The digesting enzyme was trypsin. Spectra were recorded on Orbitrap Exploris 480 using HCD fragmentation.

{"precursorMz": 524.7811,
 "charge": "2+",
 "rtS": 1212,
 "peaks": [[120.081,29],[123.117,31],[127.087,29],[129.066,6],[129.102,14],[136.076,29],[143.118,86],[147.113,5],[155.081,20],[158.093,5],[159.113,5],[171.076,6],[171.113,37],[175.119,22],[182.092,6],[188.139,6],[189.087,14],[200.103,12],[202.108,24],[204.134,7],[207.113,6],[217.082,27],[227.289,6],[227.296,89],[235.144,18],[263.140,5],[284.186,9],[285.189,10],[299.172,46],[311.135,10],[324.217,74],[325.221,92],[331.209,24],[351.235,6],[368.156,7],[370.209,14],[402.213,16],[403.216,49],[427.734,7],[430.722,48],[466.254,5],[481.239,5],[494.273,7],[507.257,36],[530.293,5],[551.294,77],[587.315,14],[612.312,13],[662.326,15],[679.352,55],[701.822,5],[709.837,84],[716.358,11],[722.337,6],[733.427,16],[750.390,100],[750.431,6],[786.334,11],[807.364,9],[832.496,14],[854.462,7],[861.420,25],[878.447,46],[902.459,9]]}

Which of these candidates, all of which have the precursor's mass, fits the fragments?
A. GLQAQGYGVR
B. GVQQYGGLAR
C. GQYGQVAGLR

Select A (GLQAQGYGVR).

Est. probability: 99%
Ion assignments:
mz,ion
136.076,imm. Y
143.118,a2
158.093,y1-NH3
171.113,b2
175.119,y1
299.172,b3
331.209,y3
370.209,b4
481.239,b5-NH3
494.273,y4
551.294,y5
662.326,y6-NH3
679.352,y6
750.390,y7
861.420,y8-NH3
878.447,y8